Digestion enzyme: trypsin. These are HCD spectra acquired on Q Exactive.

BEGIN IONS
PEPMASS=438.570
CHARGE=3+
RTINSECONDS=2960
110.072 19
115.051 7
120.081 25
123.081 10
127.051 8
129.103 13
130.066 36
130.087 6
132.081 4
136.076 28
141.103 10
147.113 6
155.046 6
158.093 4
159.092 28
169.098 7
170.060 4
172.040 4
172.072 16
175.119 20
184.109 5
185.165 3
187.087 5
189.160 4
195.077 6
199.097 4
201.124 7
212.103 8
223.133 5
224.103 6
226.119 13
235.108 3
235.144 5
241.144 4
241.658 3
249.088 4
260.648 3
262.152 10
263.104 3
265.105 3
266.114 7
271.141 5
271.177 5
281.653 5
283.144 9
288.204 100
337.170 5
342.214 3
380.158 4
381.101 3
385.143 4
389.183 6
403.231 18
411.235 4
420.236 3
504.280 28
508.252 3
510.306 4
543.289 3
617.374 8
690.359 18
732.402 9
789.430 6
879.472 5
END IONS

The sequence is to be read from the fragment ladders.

The precursor appears at m/z 438.570 with charge 3+; its neutral mass is 1312.688 Da.

y series (read from the C-terminus; start 19.018, water plus a proton):
y1 175.119: +156.101 = R
y2 288.204: +113.085 = L/I
y3 403.231: +115.027 = D
y4 504.280: +101.049 = T
y5 690.359: +186.079 = W
y6 789.430: +99.071 = V
From the last y ion to the intact peptide (MH+): 524.27 = an open gap

b ladder from the N-terminus, baseline proton = 1.007:
b2 212.103: +211.096 = possibly N + P
b3 283.144: +71.041 = A

Joining the ladders at b 283.144 and y 789.430: 242.13 = possibly E + L/I, or K + N

Combined: [211.096]A[242.13]VWTDLR. These steps give only the mass of each gap. I and L are not distinguished.

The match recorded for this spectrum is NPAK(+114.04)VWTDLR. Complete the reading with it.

The gap of 211.096 is NP, calculated 211.096.
The gap of 242.13 is K(+114.04), calculated 242.138.
The peptide's calculated mass is 1312.689 Da.

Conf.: 99%
Explained peaks: y2 = 288.204, y4 = 504.280, imm W = 159.092, y1 = 175.119, y5 = 690.359, y3 = 403.231, PA-CO internal = 141.103, b3 = 283.144, b2 = 212.103, PA internal = 169.098, b3-NH3 = 266.114, y6 = 789.430, b2-NH3 = 195.077, y2-NH3 = 271.177, a2 = 184.109, y5-NH3²⁺ = 337.170, y1-NH3 = 158.093, PAK(+114.04)V internal = 510.306, PAK(+114.04) internal = 411.235, K(+114.04)V internal = 342.214, b4-NH3 = 508.252, y8-NH3²⁺ = 543.289